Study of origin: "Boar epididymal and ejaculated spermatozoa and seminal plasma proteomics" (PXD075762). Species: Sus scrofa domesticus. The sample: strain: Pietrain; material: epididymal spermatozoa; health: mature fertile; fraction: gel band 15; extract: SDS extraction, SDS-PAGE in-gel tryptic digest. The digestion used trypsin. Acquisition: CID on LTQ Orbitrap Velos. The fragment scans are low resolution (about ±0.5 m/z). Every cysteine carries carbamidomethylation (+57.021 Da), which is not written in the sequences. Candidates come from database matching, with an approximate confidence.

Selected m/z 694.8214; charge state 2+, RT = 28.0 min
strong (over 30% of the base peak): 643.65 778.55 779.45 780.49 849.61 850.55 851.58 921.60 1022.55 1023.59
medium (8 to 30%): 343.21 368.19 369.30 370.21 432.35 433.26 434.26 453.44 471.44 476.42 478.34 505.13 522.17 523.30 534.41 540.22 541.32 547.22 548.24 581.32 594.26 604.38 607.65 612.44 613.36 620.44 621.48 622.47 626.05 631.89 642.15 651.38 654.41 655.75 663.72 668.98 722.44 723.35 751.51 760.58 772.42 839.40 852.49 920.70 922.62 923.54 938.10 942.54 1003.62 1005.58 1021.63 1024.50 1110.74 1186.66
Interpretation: M[+15.9949]GYTAAGTSTN[+0.9840]GIK
Probability: 0.95
Could also be: none in contention
Mods: oxidation on M1 and deamidation on N11
Chemical formula: C57H93N15O23S
Monoisotopic mass: 1387.6289 Da
Error: -0.5 ppm
Share of listed intensity explained: 19%
Cleavages seen: 7 of 13
Order not fixed by the main ion series: G2-Y3, G7-T8, S9-T10, N11-K14
What each peak is: 368.19 = b3, 432.35 = y4, 522.17 = b5-H2O, 540.22 = b5, 620.44 = y6, 621.48 = y13++, 751.51 = b8-H2O, 778.55 = y8, 849.61 = y9, 920.70 = y10, 1003.62 = y11-H2O, 1021.63 = y11